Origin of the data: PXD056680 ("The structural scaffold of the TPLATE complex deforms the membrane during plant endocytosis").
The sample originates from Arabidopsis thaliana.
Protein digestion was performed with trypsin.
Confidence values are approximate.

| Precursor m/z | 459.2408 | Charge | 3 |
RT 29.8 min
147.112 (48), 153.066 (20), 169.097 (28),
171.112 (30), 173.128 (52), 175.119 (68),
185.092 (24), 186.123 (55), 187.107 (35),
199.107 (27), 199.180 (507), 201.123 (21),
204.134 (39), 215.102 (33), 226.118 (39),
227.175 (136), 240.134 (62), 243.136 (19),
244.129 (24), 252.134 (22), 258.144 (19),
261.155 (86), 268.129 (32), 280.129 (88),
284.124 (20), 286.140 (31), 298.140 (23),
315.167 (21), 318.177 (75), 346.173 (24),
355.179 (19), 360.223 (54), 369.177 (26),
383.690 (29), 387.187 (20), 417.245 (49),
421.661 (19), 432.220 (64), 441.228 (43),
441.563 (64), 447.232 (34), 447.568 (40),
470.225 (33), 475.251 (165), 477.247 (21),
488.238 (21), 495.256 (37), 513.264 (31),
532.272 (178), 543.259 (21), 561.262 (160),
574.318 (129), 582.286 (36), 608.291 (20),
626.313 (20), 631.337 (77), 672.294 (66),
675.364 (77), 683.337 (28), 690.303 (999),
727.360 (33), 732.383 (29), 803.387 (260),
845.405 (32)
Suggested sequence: (cam)-EKPTSTTVDVNK [low]; E(cam)KPTSTTVDVNK [very low]
These differ only in where the modification sits.
Identified fragments for the leading candidate: y4 = 475.251; y5 = 574.318; y2 = 261.155; y6 = 675.364; y3 = 360.223; y1 = 147.112; b4-H2O = 495.256; b5-H2O = 582.286; b4 = 513.264; b6-H2O = 683.337; y2-NH3 = 244.129; b2-NH3 = 298.140; b2 = 315.167